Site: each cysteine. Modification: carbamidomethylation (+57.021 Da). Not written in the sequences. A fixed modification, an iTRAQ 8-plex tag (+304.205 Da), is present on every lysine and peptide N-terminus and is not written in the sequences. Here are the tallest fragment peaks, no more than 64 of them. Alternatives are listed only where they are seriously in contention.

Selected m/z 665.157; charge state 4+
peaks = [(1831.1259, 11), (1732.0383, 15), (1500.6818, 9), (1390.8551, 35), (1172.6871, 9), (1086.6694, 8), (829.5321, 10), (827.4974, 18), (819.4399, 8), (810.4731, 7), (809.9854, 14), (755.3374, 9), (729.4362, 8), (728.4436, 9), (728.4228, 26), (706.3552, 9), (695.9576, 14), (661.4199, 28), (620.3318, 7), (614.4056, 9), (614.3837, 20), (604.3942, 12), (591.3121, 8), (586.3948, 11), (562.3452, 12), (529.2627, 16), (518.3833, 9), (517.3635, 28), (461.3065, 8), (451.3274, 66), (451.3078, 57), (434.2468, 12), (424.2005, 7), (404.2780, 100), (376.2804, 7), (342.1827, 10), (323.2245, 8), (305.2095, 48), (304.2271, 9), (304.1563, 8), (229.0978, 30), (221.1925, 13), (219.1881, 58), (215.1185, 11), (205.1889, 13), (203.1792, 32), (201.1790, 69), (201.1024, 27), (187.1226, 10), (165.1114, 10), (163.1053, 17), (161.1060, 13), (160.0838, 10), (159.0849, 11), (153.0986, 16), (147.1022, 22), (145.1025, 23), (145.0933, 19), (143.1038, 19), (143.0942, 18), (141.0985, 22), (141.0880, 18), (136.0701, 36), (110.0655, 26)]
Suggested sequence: VISGPAEKPMIVVNYK
Certainty: 99%
Competing matches: none
Molecular formula: C101[13C]21H205N28[15N]3O31S; Calculated monoisotopic mass: 2656.5754 Da; Share of listed intensity explained: 27%; Cleavages seen: 10 of 15; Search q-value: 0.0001; Organism: Arachis hypogaea; Stretches of unproven order: P5-K8, P9-M10, Y15-K16
Identified fragments: y2 at 614.3837 | y3 at 728.4228 | y4 at 827.4974 | b1 at 404.2780 | b2 at 517.3635 | b3 at 604.3942 | b4 at 661.4199 | b8 at 1390.8551 | b10++ at 809.9854 | b11 at 1732.0383 | b12 at 1831.1259 | y4-NH3 at 810.4731 | b3-H2O at 586.3948 | a1 at 376.2804 | int PMI at 342.1827

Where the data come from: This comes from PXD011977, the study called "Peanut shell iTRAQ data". Taxonomy: Arachis hypogaea. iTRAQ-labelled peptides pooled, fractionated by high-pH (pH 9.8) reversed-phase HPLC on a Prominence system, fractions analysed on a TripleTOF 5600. Experimental condition: run type: fraction series; material: shell; extract: high-pH reversed-phase peptide fraction; itraq channels: mixed treatment conditions. Digestion: trypsin. Instrument = TripleTOF 5600.